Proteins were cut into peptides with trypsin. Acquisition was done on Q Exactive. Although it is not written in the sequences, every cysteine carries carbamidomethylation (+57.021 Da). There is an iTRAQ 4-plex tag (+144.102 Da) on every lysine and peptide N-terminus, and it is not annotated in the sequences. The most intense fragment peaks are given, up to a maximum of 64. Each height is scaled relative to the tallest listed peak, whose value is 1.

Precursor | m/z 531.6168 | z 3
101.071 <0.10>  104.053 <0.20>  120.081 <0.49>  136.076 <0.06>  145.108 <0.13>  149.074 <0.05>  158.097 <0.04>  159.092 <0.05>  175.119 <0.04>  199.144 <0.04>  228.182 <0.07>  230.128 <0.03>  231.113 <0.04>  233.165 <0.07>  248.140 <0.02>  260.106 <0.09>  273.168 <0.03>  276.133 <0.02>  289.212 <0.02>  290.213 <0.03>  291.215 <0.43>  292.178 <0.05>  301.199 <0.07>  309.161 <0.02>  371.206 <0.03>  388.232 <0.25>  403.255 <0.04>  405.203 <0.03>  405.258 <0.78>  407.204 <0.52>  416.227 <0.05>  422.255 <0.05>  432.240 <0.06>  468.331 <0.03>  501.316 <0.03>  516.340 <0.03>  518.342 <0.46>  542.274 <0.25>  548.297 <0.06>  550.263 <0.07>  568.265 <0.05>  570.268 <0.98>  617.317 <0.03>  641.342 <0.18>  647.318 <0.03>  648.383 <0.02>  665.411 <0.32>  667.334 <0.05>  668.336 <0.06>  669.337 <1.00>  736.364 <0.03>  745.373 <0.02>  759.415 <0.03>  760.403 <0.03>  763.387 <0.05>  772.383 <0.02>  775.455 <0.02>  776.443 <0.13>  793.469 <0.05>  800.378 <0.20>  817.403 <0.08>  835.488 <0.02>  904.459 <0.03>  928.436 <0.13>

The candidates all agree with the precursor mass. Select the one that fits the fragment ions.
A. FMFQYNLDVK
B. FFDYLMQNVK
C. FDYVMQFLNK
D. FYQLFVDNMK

Answer C: FDYVMQFLNK.

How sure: very strong, 99%
Assigned peaks: y1+ 291.215, y2+ 405.258, y3+ 518.342, y4+ 665.411, y5+ 793.469, b1+ 292.178, b2+ 407.204, b3+ 570.268, b4+ 669.337, b5+ 800.378, b6+ 928.436, y2-NH3+ 388.232, y3-NH3+ 501.316, y4-NH3+ 648.383, y5-NH3+ 776.443, a3+ 542.274, a4+ 641.342, a5+ 772.383, internal QF-CO 248.140, internal MQ 260.106, internal QF 276.133, imm. Q 101.071, imm. M 104.053, imm. F 120.081, imm. Y 136.076, whole tag 145.108